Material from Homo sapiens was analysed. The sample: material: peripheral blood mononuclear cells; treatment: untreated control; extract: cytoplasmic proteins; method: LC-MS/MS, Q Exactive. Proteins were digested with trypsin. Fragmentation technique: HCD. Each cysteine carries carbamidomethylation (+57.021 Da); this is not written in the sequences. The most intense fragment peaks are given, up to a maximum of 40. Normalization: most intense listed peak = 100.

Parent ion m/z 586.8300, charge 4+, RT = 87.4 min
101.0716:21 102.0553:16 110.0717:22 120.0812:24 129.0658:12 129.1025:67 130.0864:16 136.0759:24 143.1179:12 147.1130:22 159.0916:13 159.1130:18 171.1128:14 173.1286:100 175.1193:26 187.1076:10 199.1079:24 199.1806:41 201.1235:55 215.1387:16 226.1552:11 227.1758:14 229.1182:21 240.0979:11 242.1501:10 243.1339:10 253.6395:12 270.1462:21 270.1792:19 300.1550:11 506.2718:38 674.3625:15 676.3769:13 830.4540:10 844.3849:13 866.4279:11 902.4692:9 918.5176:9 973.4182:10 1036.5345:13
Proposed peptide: TVIIEQSWGSPKVTKDGVTVAK with an M+1 precursor
Estimated confidence: uncertain, 60%
Other contenders: none close
What each peak is:
* 147.1130 = y1
* 159.1130 = y3++
* 918.5176 = y9
* 830.4540 = y16++
* 201.1235 = b2
* 129.1025 = y1-H2O
* 130.0864 = y1-NH3
* 173.1286 = a2
* 101.0716 = immonium Q
* 102.0553 = immonium E
* 159.0916 = immonium W